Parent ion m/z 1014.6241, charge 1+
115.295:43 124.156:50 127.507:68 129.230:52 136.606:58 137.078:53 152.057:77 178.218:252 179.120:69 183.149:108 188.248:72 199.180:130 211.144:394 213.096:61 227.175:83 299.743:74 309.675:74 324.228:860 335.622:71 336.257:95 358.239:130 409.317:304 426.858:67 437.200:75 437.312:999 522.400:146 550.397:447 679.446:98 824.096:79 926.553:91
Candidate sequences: {"PILIIEGFL": 0.65, "IPILIIEGF": 0.35}
Measured neutral mass: 1013.617 Da
Marked peaks (best match): 183.149: a(2) | 199.180: internal IL-CO | 211.144: b(2) | 227.175: internal IL | 324.228: b(3) | 409.317: a(4) | 437.312: b(4) | 522.400: a(5) | 550.397: b(5)

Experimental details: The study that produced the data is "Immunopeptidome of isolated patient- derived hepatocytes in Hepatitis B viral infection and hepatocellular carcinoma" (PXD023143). Sample organism: Homo sapiens. Experimental condition: extract: HLA-I bound peptides (immunoprecipitation). No protease was used to prepare these peptides. Instrument: Orbitrap Fusion Lumos (fragmentation by HCD).